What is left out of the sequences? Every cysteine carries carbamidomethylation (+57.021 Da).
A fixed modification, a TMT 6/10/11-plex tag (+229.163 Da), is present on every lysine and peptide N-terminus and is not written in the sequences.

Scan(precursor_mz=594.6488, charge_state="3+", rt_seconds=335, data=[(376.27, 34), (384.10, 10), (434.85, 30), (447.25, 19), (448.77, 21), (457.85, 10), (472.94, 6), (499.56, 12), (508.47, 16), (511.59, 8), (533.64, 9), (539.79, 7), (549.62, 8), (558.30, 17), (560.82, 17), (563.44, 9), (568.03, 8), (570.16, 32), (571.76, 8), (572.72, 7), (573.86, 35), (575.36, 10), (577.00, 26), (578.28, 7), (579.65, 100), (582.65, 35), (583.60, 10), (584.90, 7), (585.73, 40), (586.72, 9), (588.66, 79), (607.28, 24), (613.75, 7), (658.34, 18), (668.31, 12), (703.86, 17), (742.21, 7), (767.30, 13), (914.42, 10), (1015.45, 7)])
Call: IIGGGDTATCCAK 0.99
Modified residues: only the fixed ones; Chemical formula: C68[13C]8H130N18[15N]2O24S2; Error: +1.6 ppm; Share of listed intensity explained: 30%; Termini: one end was not made by the enzyme
Peak assignments:
376.27 y1
384.10 y4++
434.85 y5++
447.25 y2
448.77 b8-H2O++
457.85 b8++
508.47 b9++
578.28 y8++
607.28 y3
668.31 b11++
703.86 b12++
767.30 y4
914.42 b8
1015.45 b9

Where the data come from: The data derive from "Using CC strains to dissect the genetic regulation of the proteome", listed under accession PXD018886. Biological source: Mus musculus. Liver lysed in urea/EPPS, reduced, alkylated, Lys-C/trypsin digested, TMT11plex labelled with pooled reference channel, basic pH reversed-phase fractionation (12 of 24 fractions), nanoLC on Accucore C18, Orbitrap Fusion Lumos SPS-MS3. Recorded for this sample: material: liver; strain: Collaborative Cross inbred strains (mixed); mixed: 10 Collaborative Cross mice of both sexes plus pooled reference channel. Enzyme: trypsin. MS instrument: Orbitrap Fusion Lumos | fragmentation: CID. MS2 resolution: low (0.5 m/z tolerance).